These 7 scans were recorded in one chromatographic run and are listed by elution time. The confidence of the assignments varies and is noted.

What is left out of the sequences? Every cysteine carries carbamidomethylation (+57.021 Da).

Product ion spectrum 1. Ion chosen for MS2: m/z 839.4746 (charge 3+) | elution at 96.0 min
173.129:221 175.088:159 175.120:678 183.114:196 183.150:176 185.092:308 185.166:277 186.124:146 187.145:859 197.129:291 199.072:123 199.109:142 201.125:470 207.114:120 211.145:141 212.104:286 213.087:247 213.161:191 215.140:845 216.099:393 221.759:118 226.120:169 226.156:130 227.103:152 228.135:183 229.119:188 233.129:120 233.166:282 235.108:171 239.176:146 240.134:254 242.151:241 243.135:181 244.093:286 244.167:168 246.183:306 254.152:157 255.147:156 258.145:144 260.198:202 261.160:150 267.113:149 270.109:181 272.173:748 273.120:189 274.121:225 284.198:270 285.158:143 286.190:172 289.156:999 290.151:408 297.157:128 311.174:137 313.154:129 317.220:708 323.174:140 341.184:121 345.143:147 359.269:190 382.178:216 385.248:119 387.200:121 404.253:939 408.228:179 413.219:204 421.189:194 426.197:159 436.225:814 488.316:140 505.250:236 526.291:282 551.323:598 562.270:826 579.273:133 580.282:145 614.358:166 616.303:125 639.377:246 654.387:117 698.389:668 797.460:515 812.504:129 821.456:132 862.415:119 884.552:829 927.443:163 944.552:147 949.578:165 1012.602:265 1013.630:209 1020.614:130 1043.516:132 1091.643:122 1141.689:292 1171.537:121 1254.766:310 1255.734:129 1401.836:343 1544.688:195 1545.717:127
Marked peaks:
| m/z | ion |
|---|---|
| 246.183 | y2 +VK |
| 359.269 | y3 +I |
| 488.316 | y4 +E |
| 884.552 | y8 |
| 1141.689 | y10 +EK |
| 1254.766 | y11 +I |
| 1401.836 | y12 +F |
| 944.552 | y17++ |
| 284.198 | b3 +GIL |
| 385.248 | b4 +T |
Call: GILTNETTGNLFIEKPSIVEIVK at M+1
Conf.: 75%
Competing matches: GILTN(+0.98)ETTGNLFIEKPSIVEIVK (15%)
The extra dalton could be deamidation or an isotope peak.

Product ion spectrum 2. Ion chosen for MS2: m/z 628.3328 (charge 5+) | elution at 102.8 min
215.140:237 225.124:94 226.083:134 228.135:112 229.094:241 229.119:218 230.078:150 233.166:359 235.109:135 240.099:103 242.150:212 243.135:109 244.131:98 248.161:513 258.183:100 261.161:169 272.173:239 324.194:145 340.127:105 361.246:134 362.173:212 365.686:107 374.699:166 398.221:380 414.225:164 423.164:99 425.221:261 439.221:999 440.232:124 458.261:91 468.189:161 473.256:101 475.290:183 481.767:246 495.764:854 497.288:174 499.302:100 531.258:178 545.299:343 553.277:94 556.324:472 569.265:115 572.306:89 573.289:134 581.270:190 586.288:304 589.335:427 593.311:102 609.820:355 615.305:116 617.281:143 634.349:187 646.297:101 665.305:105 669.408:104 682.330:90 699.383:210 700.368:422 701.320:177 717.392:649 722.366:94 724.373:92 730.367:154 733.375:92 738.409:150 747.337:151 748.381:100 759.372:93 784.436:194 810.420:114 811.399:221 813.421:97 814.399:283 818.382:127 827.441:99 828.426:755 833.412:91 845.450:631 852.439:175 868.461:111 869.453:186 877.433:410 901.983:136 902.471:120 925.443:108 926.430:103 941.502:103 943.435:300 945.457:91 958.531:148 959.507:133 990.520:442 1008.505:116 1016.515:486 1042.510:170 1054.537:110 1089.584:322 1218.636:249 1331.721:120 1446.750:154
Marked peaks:
| m/z | ion |
|---|---|
| 248.161 | y2 +TK |
| 361.246 | y3 +I |
| 475.290 | y4 +N |
| 589.335 | y5 +N |
| 717.392 | y6 +Q |
| 845.450 | y7 +Q |
| 958.531 | y8 +L |
| 261.161 | b2 +IF |
| 398.221 | b3 +H |
| 497.288 | b4 +V |
| 634.349 | b5 +H |
| 374.699 | b6++ +N |
| 877.433 | b7 +E |
| 439.221 | b7++ |
| 990.520 | b8 +L |
| 495.764 | b8++ |
| 1089.584 | b9 +V |
| 545.299 | b9++ |
| 1218.636 | b10 +E |
| 609.820 | b10++ |
| 1331.721 | b11 +L |
| 1446.750 | b12 +D |
| 852.439 | b14++ +KE |
| 901.983 | b15++ +V |
| 1016.515 | b17++ +ND |
| 458.261 | y4-NH3 |
| 572.306 | y5-NH3 |
| 699.383 | y6-H2O |
| 700.368 | y6-NH3 |
| 827.441 | y7-H2O |
| 828.426 | y7-NH3 |
| 414.225 | y7-H2O++ |
| 941.502 | y8-NH3 |
| 233.166 | a2 |
| 215.140 | internal IT |
| 225.124 | internal EL-H2O |
| 228.135 | internal NI |
| 229.094 | internal NN |
| 229.119 | internal VE |
| 230.078 | internal ND |
| 242.150 | internal LQ |
| 243.135 | internal EL |
| 244.131 | internal DK |
Call: IFHVHNELVELDKEVNDFLQQNNITK at M+1
Conf.: 99%
Competing matches: none close

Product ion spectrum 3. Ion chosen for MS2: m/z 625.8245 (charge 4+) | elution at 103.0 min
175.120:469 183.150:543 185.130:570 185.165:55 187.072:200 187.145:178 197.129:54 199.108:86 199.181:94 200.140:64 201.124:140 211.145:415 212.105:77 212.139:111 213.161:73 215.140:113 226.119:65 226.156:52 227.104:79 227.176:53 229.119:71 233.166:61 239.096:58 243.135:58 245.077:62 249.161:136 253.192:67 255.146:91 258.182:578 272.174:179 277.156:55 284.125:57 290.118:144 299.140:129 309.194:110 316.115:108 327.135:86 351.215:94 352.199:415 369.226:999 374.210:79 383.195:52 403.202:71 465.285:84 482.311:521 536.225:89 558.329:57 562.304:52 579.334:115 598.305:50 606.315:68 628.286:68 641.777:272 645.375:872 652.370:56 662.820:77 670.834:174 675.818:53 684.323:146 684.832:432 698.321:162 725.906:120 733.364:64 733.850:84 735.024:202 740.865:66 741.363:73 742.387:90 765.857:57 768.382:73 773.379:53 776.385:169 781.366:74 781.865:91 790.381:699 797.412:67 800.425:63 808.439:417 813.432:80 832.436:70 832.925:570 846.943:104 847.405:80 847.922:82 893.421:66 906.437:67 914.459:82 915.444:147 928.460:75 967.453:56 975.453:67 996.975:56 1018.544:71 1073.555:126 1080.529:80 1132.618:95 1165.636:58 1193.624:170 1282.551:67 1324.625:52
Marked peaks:
| m/z | ion |
|---|---|
| 175.120 | y1 +R |
| 272.174 | y2 +P |
| 369.226 | y3 +P |
| 482.311 | y4 +I |
| 645.375 | y5 +Y |
| 808.439 | y6 +Y |
| 1132.618 | y9 +PNI |
| 915.444 | y15++ |
| 996.975 | y16++ +Y |
| 185.130 | b2 +IA |
| 255.146 | y2-NH3 |
| 351.215 | y3-H2O |
| 352.199 | y3-NH3 |
| 465.285 | y4-NH3 |
| 1018.544 | y8-NH3 |
| 906.437 | y15-H2O++ |
| 374.210 | internal PLY |
Call: IALPLYPQFGTEPNIYYIPPR with a potassium ion in place of a proton (+37.956 Da); the site is not settled
Conf.: 90%
Competing matches: none close

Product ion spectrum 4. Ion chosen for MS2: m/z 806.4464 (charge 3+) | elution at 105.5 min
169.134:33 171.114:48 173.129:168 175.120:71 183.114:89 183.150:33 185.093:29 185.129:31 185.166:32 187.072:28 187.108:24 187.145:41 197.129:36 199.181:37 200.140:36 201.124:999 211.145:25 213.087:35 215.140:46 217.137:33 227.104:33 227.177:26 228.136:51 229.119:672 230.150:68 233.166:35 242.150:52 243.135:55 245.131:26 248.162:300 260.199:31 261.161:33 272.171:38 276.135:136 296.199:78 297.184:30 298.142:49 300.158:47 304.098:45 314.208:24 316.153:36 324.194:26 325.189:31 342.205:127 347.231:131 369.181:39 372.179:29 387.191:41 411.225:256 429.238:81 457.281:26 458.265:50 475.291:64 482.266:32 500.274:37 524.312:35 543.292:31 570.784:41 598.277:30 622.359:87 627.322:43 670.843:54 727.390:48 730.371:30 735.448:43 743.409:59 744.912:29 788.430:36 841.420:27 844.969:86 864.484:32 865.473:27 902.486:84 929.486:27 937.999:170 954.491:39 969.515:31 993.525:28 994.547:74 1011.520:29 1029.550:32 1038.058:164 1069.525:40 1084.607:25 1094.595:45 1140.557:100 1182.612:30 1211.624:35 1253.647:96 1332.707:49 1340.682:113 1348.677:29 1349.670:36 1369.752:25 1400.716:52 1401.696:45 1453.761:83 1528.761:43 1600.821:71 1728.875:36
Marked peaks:
| m/z | ion |
|---|---|
| 248.162 | y2 +TK |
| 347.231 | y3 +V |
| 475.291 | y4 +Q |
| 622.359 | y5 +F |
| 735.448 | y6 +I |
| 864.484 | y7 +E |
| 993.525 | y8 +E |
| 1332.707 | y11 +PEI |
| 744.912 | y12++ +R |
| 788.430 | y13++ +S |
| 844.969 | y14++ +L |
| 902.486 | y15++ +D |
| 937.999 | y16++ +A |
| 994.547 | y17++ +I |
| 1038.058 | y18++ +S |
| 1094.595 | y19++ +I |
| 229.119 | b2 +DL |
| 342.205 | b3 +I |
| 429.238 | b4 +S |
| 1084.607 | b10 |
| 230.150 | y2-H2O |
| 457.281 | y4-H2O |
| 458.265 | y4-NH3 |
| 929.486 | y16-NH3++ |
| 1029.550 | y18-NH3++ |
| 324.194 | b3-H2O |
| 411.225 | b4-H2O |
| 524.312 | b5-H2O |
| 201.124 | a2 |
| 314.208 | a3 |
| 185.129 | internal IA |
| 187.072 | internal AD |
| 199.181 | internal LI-CO |
| 200.140 | internal QV-CO |
| 215.140 | internal EI-CO |
| 227.104 | internal PE |
| 227.177 | internal LI |
| 228.136 | internal QV |
| 233.166 | internal IF-CO |
| 243.135 | internal EI |
| 261.161 | internal IF |
| 276.135 | internal FQ |
| 298.142 | internal DLS-H2O |
| 300.158 | internal IAD |
| 316.153 | internal DLS |
| 372.179 | internal EIE |
| 387.191 | internal SIAD |
| 598.277 | internal PEIEE |
Call: DLISIADLSRPEIEEIFQVTK at M+1
Conf.: 99%
Competing matches: none close

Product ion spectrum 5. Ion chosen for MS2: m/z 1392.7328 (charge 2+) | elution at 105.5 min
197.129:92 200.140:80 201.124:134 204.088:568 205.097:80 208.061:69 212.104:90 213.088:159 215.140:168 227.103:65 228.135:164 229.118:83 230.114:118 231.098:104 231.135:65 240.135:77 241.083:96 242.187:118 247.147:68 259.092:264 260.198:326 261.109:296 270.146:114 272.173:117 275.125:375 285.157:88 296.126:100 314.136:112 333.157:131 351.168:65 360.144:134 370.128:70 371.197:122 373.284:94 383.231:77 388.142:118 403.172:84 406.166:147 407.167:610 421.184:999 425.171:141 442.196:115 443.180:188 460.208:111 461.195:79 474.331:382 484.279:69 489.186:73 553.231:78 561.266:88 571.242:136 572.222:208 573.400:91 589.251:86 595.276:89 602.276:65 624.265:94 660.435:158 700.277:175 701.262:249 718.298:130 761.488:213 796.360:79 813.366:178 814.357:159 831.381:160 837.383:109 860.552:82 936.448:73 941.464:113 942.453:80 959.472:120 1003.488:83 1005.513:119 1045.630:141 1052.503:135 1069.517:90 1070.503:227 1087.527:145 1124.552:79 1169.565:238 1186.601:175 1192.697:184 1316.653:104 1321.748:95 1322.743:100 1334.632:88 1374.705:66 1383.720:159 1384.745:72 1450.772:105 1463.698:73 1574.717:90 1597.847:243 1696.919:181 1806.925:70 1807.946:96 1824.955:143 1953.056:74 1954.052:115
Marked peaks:
| m/z | ion |
|---|---|
| 260.198 | y2 +IK |
| 373.284 | y3 +I |
| 474.331 | y4 +T |
| 573.400 | y5 +V |
| 660.435 | y6 +S |
| 761.488 | y7 +T |
| 860.552 | y8 +V |
| 1045.630 | y10 +GQ |
| 1192.697 | y11 +F |
| 1321.748 | y12 +E |
| 1450.772 | y13 +E |
| 1597.847 | y14 +F |
| 1696.919 | y15 +V |
| 1824.955 | y16 +Q |
| 1953.056 | y17 +K |
| 230.114 | b2 +QT |
| 460.208 | b4 +TE |
| 589.251 | b5 +E |
| 718.298 | b6 +E |
| 831.381 | b7 +L |
| 959.472 | b8 +K |
| 1087.527 | b9 +Q |
| 1186.601 | b10 +V |
| 242.187 | y2-H2O |
| 1807.946 | y16-NH3 |
| 212.104 | b2-H2O |
| 213.088 | b2-NH3 |
| 314.136 | b3-NH3 |
| 442.196 | b4-H2O |
| 443.180 | b4-NH3 |
| 571.242 | b5-H2O |
| 572.222 | b5-NH3 |
| 700.277 | b6-H2O |
| 701.262 | b6-NH3 |
| 813.366 | b7-H2O |
| 814.357 | b7-NH3 |
| 941.464 | b8-H2O |
| 942.453 | b8-NH3 |
| 1069.517 | b9-H2O |
| 1070.503 | b9-NH3 |
| 1169.565 | b10-NH3 |
| 1316.653 | b11-NH3 |
| 1574.717 | b13-NH3 |
| 1003.488 | b17-NH3++ |
| 1383.720 | prec-NH3++ |
| 197.129 | internal TI-H2O |
| 200.140 | internal QV-CO |
| 201.124 | internal VT |
| 205.097 | internal FG |
| 215.140 | internal TI |
| 228.135 | internal QV |
| 231.098 | internal TE |
| 241.083 | internal EE-H2O |
| 247.147 | internal VF |
| 259.092 | internal EE |
| 285.157 | internal GQV |
| 333.157 | internal FGQ |
| 360.144 | internal TEE |
| 406.166 | internal FEE |
| 489.186 | internal TEEE |
| 553.231 | internal FEEF |
| 1322.743 | y12 isotope |
| 1954.052 | y17 isotope |
Call: QTTEEELKQVFEEFGQVTSVTIIK at M+1
Conf.: 99%
Competing matches: none close

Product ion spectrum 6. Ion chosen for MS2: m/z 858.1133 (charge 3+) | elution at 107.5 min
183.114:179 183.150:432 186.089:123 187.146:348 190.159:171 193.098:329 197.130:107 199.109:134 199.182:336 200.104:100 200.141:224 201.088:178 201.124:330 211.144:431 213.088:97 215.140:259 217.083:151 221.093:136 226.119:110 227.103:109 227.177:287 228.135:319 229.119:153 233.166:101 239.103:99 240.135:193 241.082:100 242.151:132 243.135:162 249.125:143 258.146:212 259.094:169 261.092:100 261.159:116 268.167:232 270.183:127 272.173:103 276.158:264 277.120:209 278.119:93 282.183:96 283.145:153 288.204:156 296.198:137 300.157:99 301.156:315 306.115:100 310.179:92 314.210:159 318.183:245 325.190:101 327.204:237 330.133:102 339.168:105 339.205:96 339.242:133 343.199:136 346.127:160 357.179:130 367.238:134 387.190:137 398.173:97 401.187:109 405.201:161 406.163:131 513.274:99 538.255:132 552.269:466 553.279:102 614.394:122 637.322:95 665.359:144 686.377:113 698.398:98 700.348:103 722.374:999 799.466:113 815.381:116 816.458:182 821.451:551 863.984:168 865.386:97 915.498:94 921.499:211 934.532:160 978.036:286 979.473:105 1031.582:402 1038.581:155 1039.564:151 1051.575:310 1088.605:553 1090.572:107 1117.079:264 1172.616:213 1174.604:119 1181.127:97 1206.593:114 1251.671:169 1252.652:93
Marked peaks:
| m/z | ion |
|---|---|
| 276.158 | y2 +EK |
| 405.201 | y3 +E |
| 552.269 | y4 +F |
| 665.359 | y5 +I |
| 722.374 | y6 +G |
| 821.451 | y7 +V |
| 934.532 | y8 +L |
| 1031.582 | y9 +P |
| 1088.605 | y10 +G |
| 1251.671 | y11 +Y |
| 227.177 | b2 +LL |
| 314.210 | b3 +S |
| 915.498 | b9 |
| 258.146 | y2-H2O |
| 387.190 | y3-H2O |
| 296.198 | b3-H2O |
| 698.398 | b7-H2O |
| 199.182 | a2 |
| 268.167 | internal GPL |
| 270.183 | internal LVG |
| 306.115 | internal SMS |
| 318.183 | internal GIF |
| 330.133 | internal AEE |
| 367.238 | internal GPLV |
| 406.163 | internal EEF |
Call: LLSMSIAQAEEFYGPLVGIFEEK at M+1
Conf.: 99%
Competing matches: none close

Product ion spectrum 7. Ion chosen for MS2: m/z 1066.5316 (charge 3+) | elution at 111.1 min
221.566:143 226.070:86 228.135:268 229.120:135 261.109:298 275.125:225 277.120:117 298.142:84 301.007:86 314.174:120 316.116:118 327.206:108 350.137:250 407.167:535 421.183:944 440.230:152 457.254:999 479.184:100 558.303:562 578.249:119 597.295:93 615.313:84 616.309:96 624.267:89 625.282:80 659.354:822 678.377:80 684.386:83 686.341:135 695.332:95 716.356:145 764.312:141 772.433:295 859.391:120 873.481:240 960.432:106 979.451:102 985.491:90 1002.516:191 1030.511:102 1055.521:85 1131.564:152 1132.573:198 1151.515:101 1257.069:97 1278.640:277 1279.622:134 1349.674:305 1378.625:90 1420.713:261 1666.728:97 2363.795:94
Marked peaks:
| m/z | ion |
|---|---|
| 457.254 | y4 |
| 558.303 | y5 +T |
| 659.354 | y6 +T |
| 772.433 | y7 +L |
| 873.481 | y8 +T |
| 1002.516 | y9 +E |
| 1131.564 | y10 +E |
| 1278.640 | y11 +F |
| 1349.674 | y12 +A |
| 1420.713 | y13 +A |
| 229.120 | b2 +EV |
| 578.249 | b5 +YGE |
| 764.312 | b7 +EG |
| 440.230 | y4-NH3 |
| 985.491 | y9-NH3 |
| 859.391 | b8-H2O |
| 960.432 | b9-H2O |
| 277.120 | internal FE |
| 316.116 | internal GEE |
| 327.206 | internal AIAA |
| 350.137 | internal YGE |
| 1132.573 | y10 isotope |
Call: EVYGEEGITIDTVADAIAAFEETLTTPNAR at M+1
Conf.: 90%
Competing matches: none close

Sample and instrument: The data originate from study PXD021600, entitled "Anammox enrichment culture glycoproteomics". Species listed for the study: Candidatus Kuenenia stuttgartensis and Candidatus Brocadia sapporoensis. Sample conditions: material: enrichment culture biomass. Protease used: trypsin. The fragmentation method was HCD, and the measurements were made on Q Exactive.